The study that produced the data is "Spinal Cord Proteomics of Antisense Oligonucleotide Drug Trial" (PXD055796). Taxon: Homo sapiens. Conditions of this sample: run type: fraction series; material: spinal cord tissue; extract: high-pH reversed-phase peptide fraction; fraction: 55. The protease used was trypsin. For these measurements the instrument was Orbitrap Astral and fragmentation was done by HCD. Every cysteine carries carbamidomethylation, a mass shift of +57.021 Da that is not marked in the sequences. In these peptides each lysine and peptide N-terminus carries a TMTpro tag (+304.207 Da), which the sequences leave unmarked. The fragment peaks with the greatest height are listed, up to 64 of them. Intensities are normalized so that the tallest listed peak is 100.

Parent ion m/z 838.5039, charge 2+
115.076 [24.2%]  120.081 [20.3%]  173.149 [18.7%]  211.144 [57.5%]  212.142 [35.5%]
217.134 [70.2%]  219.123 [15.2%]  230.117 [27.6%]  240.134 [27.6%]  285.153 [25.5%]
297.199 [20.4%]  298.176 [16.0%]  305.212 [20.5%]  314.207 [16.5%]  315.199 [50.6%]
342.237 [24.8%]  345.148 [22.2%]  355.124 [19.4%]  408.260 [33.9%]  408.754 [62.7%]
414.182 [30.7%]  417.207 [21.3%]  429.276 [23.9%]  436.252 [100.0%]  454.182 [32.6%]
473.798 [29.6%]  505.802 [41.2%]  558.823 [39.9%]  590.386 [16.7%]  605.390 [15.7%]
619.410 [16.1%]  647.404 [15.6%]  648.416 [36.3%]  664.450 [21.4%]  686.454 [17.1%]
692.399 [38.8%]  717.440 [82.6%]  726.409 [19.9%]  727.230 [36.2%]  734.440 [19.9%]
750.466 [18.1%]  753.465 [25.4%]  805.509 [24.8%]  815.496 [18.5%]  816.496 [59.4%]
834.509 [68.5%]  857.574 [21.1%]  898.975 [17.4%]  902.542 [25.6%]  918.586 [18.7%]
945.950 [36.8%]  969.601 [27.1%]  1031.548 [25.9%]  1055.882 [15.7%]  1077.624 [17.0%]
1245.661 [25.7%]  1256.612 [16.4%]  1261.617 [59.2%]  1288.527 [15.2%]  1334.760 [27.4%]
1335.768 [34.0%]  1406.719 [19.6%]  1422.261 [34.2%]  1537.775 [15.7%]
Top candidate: SALASVIMGLSPIL (60%)
Neutral mass: 1674.993 Da
Peak identities: 305.212: intact tag, 342.237: y3, 429.276: y4, 619.410: a4, 647.404: b4, 734.440: b5, 815.496: b6-H2O, 1077.624: b8, 1334.760: b11, 1335.768: b11 13C